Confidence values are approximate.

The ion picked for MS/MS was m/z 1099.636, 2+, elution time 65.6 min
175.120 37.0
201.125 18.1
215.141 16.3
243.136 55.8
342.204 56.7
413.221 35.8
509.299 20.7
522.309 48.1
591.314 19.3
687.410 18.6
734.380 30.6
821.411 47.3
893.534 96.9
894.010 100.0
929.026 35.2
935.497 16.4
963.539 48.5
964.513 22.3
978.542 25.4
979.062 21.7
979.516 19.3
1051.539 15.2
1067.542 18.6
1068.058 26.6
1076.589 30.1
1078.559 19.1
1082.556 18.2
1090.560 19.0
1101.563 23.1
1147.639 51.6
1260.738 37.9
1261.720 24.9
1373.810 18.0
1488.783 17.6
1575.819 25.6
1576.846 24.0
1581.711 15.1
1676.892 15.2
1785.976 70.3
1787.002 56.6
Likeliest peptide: LEVAPISDIIAIK[Methyl]SPDTFVR
P(correct): 90%
Modified residues: methylation on K13
Calculated monoisotopic mass: 2197.2358 Da
Bond coverage: 12 of 19
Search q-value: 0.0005
From protein: Electron transfer flavoprotein subunit alpha, mitochondrial (ETFA, P13804)
Species: Homo sapiens
Observed mass: 2197.257 Da
Residues the ladder does not order: L1-E2, P5-D8, P15-D16, T17-V19
Fragment ions: 1785.976 = y16 | 342.204 = b3 | 243.136 = b2 | 1147.639 = y10 | 963.539 = y8 | 522.309 = y4 | 821.411 = y7 | 1260.738 = y11 | 175.120 = y1 | 929.026 = y17++ | 734.380 = y6 | 1076.589 = y9 | 978.542 = y18++ | 687.410 = y12++ | 201.125 = internal-IS | 1373.810 = y12 | 215.141 = a2

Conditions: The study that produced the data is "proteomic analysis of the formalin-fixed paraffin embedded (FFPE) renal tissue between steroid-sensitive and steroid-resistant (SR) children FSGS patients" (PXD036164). Organism of origin: Homo sapiens. Enzyme used for proteolysis: trypsin. Measured on Q Exactive HF (HCD).